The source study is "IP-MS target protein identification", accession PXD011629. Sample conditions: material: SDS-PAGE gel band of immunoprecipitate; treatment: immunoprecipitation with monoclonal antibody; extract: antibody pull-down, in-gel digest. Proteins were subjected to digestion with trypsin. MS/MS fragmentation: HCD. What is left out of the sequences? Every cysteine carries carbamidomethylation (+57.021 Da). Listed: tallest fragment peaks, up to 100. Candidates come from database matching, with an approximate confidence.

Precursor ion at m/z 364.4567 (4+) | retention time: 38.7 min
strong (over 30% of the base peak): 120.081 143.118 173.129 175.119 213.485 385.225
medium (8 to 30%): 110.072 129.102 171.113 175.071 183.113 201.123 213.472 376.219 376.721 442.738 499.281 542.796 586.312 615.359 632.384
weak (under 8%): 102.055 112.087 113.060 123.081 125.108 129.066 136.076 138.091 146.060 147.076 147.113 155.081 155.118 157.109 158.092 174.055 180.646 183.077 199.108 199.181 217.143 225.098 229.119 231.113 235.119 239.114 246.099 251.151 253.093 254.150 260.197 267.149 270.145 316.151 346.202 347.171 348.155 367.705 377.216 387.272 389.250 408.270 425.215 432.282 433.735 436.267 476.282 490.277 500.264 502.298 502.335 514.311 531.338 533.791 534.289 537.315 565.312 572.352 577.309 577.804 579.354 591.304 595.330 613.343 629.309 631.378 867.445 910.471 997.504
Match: GLLSSLDHTSIRR (0.99)
Precursor error: -1.7 ppm
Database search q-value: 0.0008
Neutral mass: 1453.798 Da
Order not fixed by the main ion series: G1-L2, S10-R12
Fragment assignments: y1 at 175.119, y4 at 531.338, y5 at 632.384, y6^2+ at 385.225, y7^2+ at 442.738, y8^2+ at 499.281, y9^2+ at 542.796, y10^2+ at 586.312, b2 at 171.113, y1-18 at 157.109, y1-17 at 158.092, y4-17 at 514.311, y5-17 at 615.359, y6-18^2+ at 376.219, y7-17 at 867.445, y7-18^2+ at 433.735, y8-18^2+ at 490.277, y9-18^2+ at 533.791, y9-17^2+ at 534.289, y10-18^2+ at 577.309, y10-17^2+ at 577.804, a2 at 143.118, int(SS-28) at 147.076, int(LS-28) at 173.129, int(SS) at 175.071, int(LS-18) at 183.113, int(LS) at 201.123, int(DH-28) at 225.098, int(LD) at 229.119, int(HT) at 239.114, int(DH) at 253.093, int(SLD) at 316.151, Imm-H at 110.072, Imm-R-17 at 112.087